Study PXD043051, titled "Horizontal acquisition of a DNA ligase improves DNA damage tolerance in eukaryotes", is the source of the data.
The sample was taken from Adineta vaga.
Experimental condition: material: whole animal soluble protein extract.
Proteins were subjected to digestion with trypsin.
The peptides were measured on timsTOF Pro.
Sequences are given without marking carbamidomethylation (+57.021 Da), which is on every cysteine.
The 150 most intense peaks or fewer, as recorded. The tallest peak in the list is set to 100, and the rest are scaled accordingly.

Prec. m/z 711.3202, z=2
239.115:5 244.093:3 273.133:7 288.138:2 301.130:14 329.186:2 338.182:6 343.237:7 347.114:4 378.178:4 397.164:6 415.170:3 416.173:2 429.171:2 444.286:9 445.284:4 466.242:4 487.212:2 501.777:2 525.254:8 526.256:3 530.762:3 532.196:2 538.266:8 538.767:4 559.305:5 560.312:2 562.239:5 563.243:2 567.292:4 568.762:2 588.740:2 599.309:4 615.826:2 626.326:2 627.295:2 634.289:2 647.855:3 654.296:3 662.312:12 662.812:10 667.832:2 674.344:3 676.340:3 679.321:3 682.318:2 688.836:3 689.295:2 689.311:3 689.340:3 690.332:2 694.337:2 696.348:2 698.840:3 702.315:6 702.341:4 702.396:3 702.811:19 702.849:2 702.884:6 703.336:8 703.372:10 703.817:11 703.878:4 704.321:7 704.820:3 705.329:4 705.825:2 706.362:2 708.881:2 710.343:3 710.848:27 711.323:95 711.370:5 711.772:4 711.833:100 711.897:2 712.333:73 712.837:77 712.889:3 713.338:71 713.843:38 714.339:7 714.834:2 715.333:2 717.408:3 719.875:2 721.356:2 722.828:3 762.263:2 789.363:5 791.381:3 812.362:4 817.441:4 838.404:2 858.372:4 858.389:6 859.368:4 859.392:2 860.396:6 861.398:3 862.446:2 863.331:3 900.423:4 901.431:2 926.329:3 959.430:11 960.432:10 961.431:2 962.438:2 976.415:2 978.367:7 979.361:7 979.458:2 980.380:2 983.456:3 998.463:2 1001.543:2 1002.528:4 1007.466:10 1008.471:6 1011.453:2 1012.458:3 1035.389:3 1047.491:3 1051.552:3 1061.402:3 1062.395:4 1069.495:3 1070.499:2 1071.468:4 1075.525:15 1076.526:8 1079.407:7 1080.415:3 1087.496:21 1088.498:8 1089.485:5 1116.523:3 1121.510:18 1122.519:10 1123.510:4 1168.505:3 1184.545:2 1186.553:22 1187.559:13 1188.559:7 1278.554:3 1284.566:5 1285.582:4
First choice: HYNFADDDTPVK (confident, 99%)
Precursor error: -0.0 ppm
Backbone bonds with an ion: 10 of 11
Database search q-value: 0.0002
Neutral mass: 1420.626 Da
Order not shown by the fragments: V11-K12
Identified fragments: 273.133 a2 | 301.130 b2 | 343.237 y3 | 397.164 b3-H2O | 415.170 b3 | 444.286 y4 | 559.305 y5 | 560.312 y5 M+1 | 562.239 b4 | 563.243 b4 M+1 | 588.740 b10++ | 634.289 y11-NH3++ | 674.344 y6 | 702.315 parent-H2O++ | 702.811 parent-NH3++ | 711.323 parent++ | 789.363 y7 | 860.396 y8 | 861.398 y8 M+1 | 863.331 b7 | 978.367 b8 | 1007.466 y9 | 1008.471 y9 M+1 | 1061.402 b9-H2O | 1062.395 b9-NH3 | 1079.407 b9 | 1080.415 b9 M+1 | 1121.510 y10 | 1122.519 y10 M+1 | 1284.566 y11